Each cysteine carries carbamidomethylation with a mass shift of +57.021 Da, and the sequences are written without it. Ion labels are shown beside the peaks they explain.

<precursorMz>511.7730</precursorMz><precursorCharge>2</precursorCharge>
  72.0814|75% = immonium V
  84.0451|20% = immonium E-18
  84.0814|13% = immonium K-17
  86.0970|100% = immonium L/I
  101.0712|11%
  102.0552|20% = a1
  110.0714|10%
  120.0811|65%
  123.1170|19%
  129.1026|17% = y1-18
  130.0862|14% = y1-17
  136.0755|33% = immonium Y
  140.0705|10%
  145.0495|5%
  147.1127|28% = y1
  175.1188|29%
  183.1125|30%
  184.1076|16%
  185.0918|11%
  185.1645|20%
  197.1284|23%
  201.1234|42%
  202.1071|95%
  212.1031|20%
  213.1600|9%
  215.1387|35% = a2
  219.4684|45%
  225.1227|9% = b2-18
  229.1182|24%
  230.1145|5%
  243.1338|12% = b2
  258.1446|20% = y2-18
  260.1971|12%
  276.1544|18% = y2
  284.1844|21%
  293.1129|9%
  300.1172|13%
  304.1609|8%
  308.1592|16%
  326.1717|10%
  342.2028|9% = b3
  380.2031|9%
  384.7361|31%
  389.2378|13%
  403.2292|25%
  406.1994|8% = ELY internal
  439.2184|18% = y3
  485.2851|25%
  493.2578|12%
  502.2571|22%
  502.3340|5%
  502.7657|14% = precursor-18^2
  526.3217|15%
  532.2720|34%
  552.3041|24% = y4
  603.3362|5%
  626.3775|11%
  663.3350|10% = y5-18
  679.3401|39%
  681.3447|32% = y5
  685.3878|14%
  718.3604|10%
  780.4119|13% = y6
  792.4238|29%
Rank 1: ELVELYEK
Confidence in the match: confident
PTMs: none | Molecular formula: C47H75N9O16 | Calculated monoisotopic mass: 1021.5332 Da | Error: -1.7 ppm | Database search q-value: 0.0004 | Taxon: Drosophila melanogaster | Precursor neutral mass: 1021.531 Da

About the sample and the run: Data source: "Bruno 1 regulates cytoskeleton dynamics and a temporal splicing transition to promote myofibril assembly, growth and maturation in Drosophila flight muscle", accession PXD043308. Organism(s): Drosophila melanogaster. Recorded for this sample: material: flight muscle. Protease for the digest: trypsin. Instrument used: Q Exactive HF. Fragmentation used: HCD.